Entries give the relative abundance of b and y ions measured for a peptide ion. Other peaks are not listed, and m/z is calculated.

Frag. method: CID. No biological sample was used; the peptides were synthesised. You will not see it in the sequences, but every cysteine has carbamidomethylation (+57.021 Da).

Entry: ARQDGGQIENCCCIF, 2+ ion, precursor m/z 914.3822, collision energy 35
279.1703	1 (y2+)
356.2041	2 (b3+)
357.1699	1 (b7++)
439.2010	5 (y3+)
471.2310	10 (b4+)
478.2332	1 (b9++)
528.2525	3 (b5+)
585.2739	4 (b6+)
599.2316	7 (y4+)
615.2700	3 (b11++)
695.2853	7 (b12++)
713.3325	22 (b7+)
759.2623	9 (y5+)
775.3007	36 (b13++)
826.4166	52 (b8+)
831.8427	100 (b14++)
873.3052	23 (y6+)
878.8636	3 (y14++)
955.4592	49 (b9+)
1002.3478	20 (y7+)
1069.5021	20 (b10+)
1115.4319	12 (y8+)
1229.5327	15 (b11+)
1243.4905	2 (y9+)
1300.5118	2 (y10+)
1357.5333	7 (y11+)
1389.5634	12 (b12+)
1472.5603	2 (y12+)
1549.5941	2 (b13+)
1600.6189	3 (y13+)
1662.6781	1 (b14+)
1756.7200	1 (y14+)

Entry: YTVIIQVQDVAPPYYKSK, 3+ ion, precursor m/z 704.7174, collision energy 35
234.1448	1 (y2+)
263.1552	1 (y4++)
265.1183	9 (b2+)
362.2398	1 (y3+)
364.1867	3 (b3+)
393.2133	1 (y6++)
441.7396	9 (y7++)
477.2582	11 (y8++)
477.2708	11 (b4+)
525.3031	1 (y4+)
526.7924	2 (y9++)
584.3058	5 (y10++)
590.3548	4 (b5+)
648.3351	6 (y11++)
688.3665	4 (y5+)
697.8694	3 (y12++)
718.4134	1 (b6+)
761.8986	30 (y13++)
785.4192	2 (y6+)
817.4818	2 (b7+)
818.4407	94 (y14++)
874.9827	100 (y15++)
882.4720	12 (y7+)
940.0037	1 (b16++)
945.5404	1 (b8+)
953.5091	4 (y8+)
983.5197	2 (b17++)
1052.5775	1 (y9+)
1060.5674	2 (b9+)
1159.6357	1 (b10+)
1167.6045	1 (y10+)
1230.6729	2 (b11+)
1295.6631	1 (y11+)
1327.7256	1 (b12+)
1424.7784	1 (b13+)
1587.8417	1 (b14+)

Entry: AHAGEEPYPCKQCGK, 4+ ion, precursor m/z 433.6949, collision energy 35
140.5739	1 (b3++)
147.1128	1 (y1+)
169.0846	1 (b4++)
204.1343	1 (y2+)
207.4443	1 (y5+++)
209.1033	2 (b2+)
233.6059	3 (b5++)
260.7879	1 (y6+++)
280.1404	3 (b3+)
293.1388	9 (y7+++)
298.1272	21 (b6++)
346.6536	10 (b7++)
364.1649	1 (y3+)
390.6782	3 (y6++)
414.1854	21 (b11+++)
422.8584	1 (y10+++)
428.1852	3 (b8++)
439.2046	20 (y7++)
456.8716	1 (b12+++)
466.2045	9 (b5+)
476.7116	1 (b9++)
492.2235	1 (y4+)
508.5587	1 (y13+++)
520.7363	8 (y8++)
529.2222	1 (b14+++)
556.7269	1 (b10++)
569.2626	100 (y9++)
595.2471	20 (b6+)
620.3185	3 (y5+)
620.7744	3 (b11++)
633.7839	2 (y10++)
692.2998	2 (b7+)
698.3052	1 (y11++)
762.3345	1 (y13++)
764.8190	1 (b13++)
780.3491	1 (y6+)
855.3632	1 (b8+)
877.4019	1 (y7+)

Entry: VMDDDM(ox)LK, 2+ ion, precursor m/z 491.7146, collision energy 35
147.1128	1 (y1+)
231.1162	18 (b2+)
260.1969	1 (y2+)
319.1467	1 (y5++)
346.1431	3 (b3+)
376.6602	1 (y6++)
407.2323	1 (y3+)
442.1804	6 (y7++)
461.1701	2 (b4+)
522.2592	3 (y4+)
576.1970	1 (b5+)
637.2861	6 (y5+)
723.2324	1 (b6+)
752.3131	100 (y6+)
836.3165	2 (b7+)
883.3536	11 (y7+)

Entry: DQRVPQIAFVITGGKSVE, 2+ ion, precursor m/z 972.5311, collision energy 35
334.1609	1 (y3+)
400.1939	4 (b3+)
445.2531	1 (y9++)
462.2558	2 (y4+)
499.2623	6 (b4+)
519.2773	2 (y5+)
528.2853	2 (b9++)
554.3058	1 (y11++)
576.2988	5 (y6+)
577.8195	4 (b10++)
596.3151	1 (b5+)
634.3615	1 (b11++)
677.3464	11 (y7+)
684.8853	2 (b12++)
713.3961	1 (b13++)
723.4036	1 (y14++)
724.3737	4 (b6+)
741.9068	1 (b14++)
790.4305	12 (y8+)
805.9543	2 (b15++)
837.4577	9 (b7+)
849.4703	16 (b16++)
850.9883	6 (y16++)
889.4989	17 (y9+)
899.0045	17 (b17++)
908.4948	13 (b8+)
915.0176	100 (y17++)
1036.5674	5 (y10+)
1055.5632	11 (b9+)
1107.6045	7 (y11+)
1154.6317	21 (b10+)
1220.6885	2 (y12+)
1267.7157	23 (b11+)
1348.7471	1 (y13+)
1368.7634	10 (b12+)
1425.7849	3 (b13+)
1445.7998	8 (y14+)
1482.8064	5 (b14+)
1544.8683	2 (y15+)
1610.9012	1 (b15+)
1697.9333	1 (b16+)
1700.9694	1 (y16+)
1797.0017	1 (b17+)

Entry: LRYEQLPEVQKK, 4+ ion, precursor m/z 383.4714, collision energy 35
135.0936	1 (y3+++)
135.5999	1 (b2++)
138.1075	1 (y2++)
147.1128	1 (y1+)
168.1164	1 (y4+++)
202.1368	1 (y3++)
211.1306	1 (y5+++)
217.1315	1 (b3++)
243.4816	5 (y6+++)
251.6710	10 (y4++)
270.1924	7 (b2+)
275.2078	1 (y2+)
281.1762	2 (y7+++)
281.6528	11 (b4++)
316.1923	2 (y5++)
323.8624	2 (y8+++)
345.6821	21 (b5++)
364.7187	100 (y6++)
366.8766	1 (y9+++)
402.2242	14 (b6++)
403.2664	3 (y3+)
421.2311	51 (y10+++)
421.2607	51 (y7++)
433.2558	2 (b3+)
450.7505	2 (b7++)
473.2648	13 (y11+++)
485.2900	17 (y8++)
502.3347	2 (y4+)
515.2719	2 (b8++)
562.2984	4 (b4+)
628.8353	1 (b10++)
631.3430	2 (y10++)
631.3774	2 (y5+)
690.3569	12 (b5+)
728.4301	1 (y6+)
803.4410	2 (b6+)
841.5142	1 (y7+)
900.4938	1 (b7+)

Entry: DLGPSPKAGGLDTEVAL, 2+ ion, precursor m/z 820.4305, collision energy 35
229.1183	1 (b2+)
286.1397	1 (b3+)
302.2074	1 (y3+)
383.1925	1 (b4+)
412.2191	1 (b9++)
431.2500	1 (y4+)
470.2245	3 (b5+)
497.2718	1 (b11++)
532.2977	1 (y5+)
537.2955	1 (y11++)
554.7853	1 (b12++)
567.2773	1 (b6+)
585.8219	1 (y12++)
605.3091	5 (b13++)
629.3379	1 (y13++)
647.3246	3 (y6+)
669.8304	38 (b14++)
677.8643	3 (y14++)
695.3723	4 (b7+)
706.3750	7 (y15++)
719.3646	72 (b15++)
754.8832	100 (b16++)
760.4087	1 (y7+)
762.9171	10 (y16++)
766.4094	5 (b8+)
823.4308	1 (b9+)
874.4517	1 (y9+)
880.4523	2 (b10+)
945.4888	1 (y10+)
993.5364	4 (b11+)
1073.5837	1 (y11+)
1108.5634	4 (b12+)
1170.6365	2 (y12+)
1209.6110	3 (b13+)
1257.6685	1 (y13+)
1338.6536	7 (b14+)
1354.7213	1 (y14+)
1411.7427	1 (y15+)
1437.7220	2 (b15+)
1508.7592	1 (b16+)

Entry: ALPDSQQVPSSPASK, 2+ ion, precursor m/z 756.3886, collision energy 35
234.1448	1 (y2+)
282.1812	1 (b3+)
305.1819	1 (y3+)
337.1794	1 (y7++)
386.7136	1 (y8++)
397.2082	1 (b4+)
402.2347	4 (y4+)
484.2402	1 (b5+)
489.2667	1 (y5+)
514.7722	1 (y10++)
558.2882	1 (y11++)
576.2988	1 (y6+)
612.2988	1 (b6+)
664.3281	100 (y13++)
673.3515	40 (y7+)
720.8701	1 (y14++)
740.3574	3 (b7+)
772.4199	6 (y8+)
839.4258	21 (b8+)
900.4785	3 (y9+)
936.4785	1 (b9+)
1023.5106	1 (b10+)
1028.5371	1 (y10+)
1110.5426	3 (b11+)
1115.5691	2 (y11+)
1207.5953	1 (b12+)
1230.5961	1 (y12+)
1278.6324	1 (b13+)
1327.6488	2 (y13+)
1365.6644	1 (b14+)